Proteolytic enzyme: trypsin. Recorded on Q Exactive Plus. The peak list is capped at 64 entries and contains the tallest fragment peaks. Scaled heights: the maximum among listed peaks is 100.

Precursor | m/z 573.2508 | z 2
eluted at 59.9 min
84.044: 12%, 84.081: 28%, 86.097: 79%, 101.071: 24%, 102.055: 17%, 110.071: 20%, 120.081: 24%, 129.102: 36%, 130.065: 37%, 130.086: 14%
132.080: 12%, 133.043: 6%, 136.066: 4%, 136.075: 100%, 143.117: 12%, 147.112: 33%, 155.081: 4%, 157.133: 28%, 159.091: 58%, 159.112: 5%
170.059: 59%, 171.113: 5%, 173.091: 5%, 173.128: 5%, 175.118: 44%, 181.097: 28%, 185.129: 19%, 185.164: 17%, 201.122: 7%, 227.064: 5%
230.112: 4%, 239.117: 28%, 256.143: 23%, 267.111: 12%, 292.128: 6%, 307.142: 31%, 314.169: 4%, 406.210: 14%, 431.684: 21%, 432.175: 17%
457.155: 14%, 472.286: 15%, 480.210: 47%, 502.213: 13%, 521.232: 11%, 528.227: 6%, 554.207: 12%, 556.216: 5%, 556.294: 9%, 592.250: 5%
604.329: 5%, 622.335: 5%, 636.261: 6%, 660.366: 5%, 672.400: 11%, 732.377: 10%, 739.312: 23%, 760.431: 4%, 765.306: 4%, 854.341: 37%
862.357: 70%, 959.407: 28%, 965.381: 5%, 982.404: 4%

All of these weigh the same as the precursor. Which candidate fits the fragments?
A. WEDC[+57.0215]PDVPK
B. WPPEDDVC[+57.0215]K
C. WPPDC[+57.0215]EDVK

Option: B; peptide: WPPEDDVC[+57.0215]K.

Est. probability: 0.99
Labelled peaks: imm(E-18) = 84.044 | imm(K-17) = 84.081 | imm(E) = 102.055 | y1-18 = 129.102 | y1-17 = 130.086 | imm(C(cam)) = 133.043 | y1 = 147.112 | imm(W) = 159.091 | a2 = 256.143 | y2 = 307.142 | y3 = 406.210 | y7^2 = 431.684 | int(PEDD) = 457.155 | y8^2 = 480.210 | y4 = 521.232 | int(PPEDD) = 554.207 | y5 = 636.261 | y6 = 765.306 | y7 = 862.357 | y8 = 959.407